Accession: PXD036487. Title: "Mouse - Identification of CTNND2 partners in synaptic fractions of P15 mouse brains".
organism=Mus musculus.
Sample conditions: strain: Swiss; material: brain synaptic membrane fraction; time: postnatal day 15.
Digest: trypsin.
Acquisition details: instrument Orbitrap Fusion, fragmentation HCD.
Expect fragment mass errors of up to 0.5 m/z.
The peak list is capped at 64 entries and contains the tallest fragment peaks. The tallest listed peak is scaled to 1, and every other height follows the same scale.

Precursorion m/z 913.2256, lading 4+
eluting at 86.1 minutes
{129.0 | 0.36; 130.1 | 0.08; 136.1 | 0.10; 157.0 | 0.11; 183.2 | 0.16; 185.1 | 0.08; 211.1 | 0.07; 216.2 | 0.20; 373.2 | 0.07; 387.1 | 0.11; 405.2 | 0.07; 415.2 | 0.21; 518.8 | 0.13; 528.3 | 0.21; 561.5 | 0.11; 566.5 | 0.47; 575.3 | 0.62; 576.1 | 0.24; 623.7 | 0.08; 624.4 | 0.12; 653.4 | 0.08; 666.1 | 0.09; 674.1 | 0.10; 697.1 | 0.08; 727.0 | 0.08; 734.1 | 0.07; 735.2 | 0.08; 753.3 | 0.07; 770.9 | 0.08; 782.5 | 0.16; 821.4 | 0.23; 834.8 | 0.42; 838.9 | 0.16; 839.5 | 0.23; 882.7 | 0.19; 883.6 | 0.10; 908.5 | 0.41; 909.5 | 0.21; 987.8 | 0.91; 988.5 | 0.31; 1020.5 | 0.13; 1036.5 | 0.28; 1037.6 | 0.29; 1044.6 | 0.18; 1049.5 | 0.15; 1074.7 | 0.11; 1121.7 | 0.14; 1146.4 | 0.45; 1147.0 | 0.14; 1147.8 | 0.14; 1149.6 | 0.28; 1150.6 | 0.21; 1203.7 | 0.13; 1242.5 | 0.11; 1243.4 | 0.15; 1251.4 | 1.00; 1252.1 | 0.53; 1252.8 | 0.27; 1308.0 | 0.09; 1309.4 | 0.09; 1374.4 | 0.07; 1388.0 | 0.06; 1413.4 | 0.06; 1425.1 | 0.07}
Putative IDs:
1. RTDEATFSKIPIGFIPLGQTSSLSHTLFAESGNK - strong
Calculated monoisotopic mass: 3648.8788 Da; Taxon: Mus musculus
Ion assignments: 129.0 (a1 or y1-H2O); 373.2 (b3); 387.1 (y4-H2O); 405.2 (y4); 518.8 (b9²⁺); 575.3 (b10²⁺); 623.7 (b11²⁺ or b17-H2O³⁺); 782.5 (b14²⁺); 821.4 (b7); 834.8 (y24³⁺); 838.9 (b15²⁺); 882.7 (y17²⁺); 908.5 (b8); 909.5 (b8 iso1); 987.8 (y19²⁺); 1036.5 (b9); 1121.7 (b21-H2O²⁺ or a10); 1146.4 (y22²⁺); 1149.6 (b10); 1150.6 (b10 iso1); 1251.4 (y24²⁺); 1308.0 (y25²⁺)